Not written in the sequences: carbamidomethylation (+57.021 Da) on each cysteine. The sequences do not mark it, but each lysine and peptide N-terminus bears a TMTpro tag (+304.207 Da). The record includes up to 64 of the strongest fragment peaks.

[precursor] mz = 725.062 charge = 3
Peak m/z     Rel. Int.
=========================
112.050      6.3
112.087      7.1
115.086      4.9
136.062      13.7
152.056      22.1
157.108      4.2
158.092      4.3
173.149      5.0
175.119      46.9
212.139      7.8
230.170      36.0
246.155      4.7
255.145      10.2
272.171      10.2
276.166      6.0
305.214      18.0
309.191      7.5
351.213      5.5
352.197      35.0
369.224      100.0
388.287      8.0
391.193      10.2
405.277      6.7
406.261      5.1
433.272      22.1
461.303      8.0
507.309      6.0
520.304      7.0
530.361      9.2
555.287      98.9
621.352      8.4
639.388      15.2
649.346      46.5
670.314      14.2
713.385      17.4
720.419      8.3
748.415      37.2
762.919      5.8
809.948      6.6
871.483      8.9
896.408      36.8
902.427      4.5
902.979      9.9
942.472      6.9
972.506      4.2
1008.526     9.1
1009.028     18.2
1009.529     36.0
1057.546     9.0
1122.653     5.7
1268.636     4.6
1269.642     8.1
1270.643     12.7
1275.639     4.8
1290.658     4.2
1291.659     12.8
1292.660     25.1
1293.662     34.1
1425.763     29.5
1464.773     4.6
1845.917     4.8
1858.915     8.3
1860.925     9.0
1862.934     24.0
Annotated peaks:
175.12	y1
272.17	y2
369.22	y3
555.29	y5
670.31	y6
896.41	y8
1425.76	y10
713.39	y10++
762.92	y11++
433.27	b1
520.30	b2
649.35	b3
748.42	b4
639.39	b6++
809.95	b9++
902.98	b11++
157.11	y1-H2O
158.09	y1-NH3
255.15	y2-NH3
351.21	y3-H2O
352.20	y3-NH3
405.28	a1
621.35	a3
720.42	a4
530.36	internal PK
871.48	internal PKPED
112.09	imm. R-NH3
305.21	whole tag
What it could be: {"QSEVPKPEDGEPPR": 0.99}
Mods: only the fixed ones | Explained intensity: 61% | Source protein: Protein PRRC2C (PRRC2C, Q9Y520) | Position in protein: 1379-1392 | Order not fixed by the main ion series: P5-K6, P7-E8, G10-E11

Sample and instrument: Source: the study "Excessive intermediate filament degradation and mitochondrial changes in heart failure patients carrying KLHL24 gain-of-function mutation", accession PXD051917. The analysed material came from Homo sapiens. Proteins were digested with trypsin. Acquisition details: instrument Orbitrap Exploris 480, fragmentation HCD.